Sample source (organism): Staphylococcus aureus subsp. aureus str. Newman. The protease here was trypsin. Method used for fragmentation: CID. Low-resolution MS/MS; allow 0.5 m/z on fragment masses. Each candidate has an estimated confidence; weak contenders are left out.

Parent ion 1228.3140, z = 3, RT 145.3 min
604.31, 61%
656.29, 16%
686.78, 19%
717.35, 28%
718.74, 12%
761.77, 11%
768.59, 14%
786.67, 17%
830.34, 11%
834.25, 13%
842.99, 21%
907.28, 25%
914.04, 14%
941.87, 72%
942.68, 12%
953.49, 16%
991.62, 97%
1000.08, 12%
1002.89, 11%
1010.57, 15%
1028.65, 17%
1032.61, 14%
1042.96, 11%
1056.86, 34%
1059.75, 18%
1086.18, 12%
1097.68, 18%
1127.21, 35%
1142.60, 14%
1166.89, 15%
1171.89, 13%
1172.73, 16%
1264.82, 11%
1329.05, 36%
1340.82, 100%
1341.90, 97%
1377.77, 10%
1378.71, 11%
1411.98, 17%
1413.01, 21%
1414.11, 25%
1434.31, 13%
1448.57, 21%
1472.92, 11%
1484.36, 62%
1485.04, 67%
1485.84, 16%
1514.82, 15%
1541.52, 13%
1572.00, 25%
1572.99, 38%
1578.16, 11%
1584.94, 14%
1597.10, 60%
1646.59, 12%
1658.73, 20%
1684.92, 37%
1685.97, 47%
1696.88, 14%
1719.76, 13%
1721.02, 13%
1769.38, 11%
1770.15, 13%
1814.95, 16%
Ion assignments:
m/z 1059.75: y(10)
m/z 1172.73: y(11)
m/z 1340.82: y(13)
m/z 1411.98: y(14)
m/z 1572.00: y(15)
m/z 1684.92: y(16)
m/z 604.31: b(5)
m/z 717.35: b(6)
m/z 1028.65: b(9)
m/z 1584.94: b(14)
m/z 907.28: b(16)++
m/z 1000.08: b(18)++
m/z 1056.86: b(19)++
m/z 1719.76: b(32)++
m/z 1769.38: b(33)++
m/z 1010.57: b(9)-H2O
m/z 1341.90: y(13) 13C
m/z 1685.97: y(16) 13C
Top candidate: [+57.0215]-DFVNALPTLPDSKEVESVIC[+57.0215]APAIQLDALTTAVK
Certainty: 30%
Alternative assignments: anything else (confidence 70%)
Observed mass: 3681.920 Da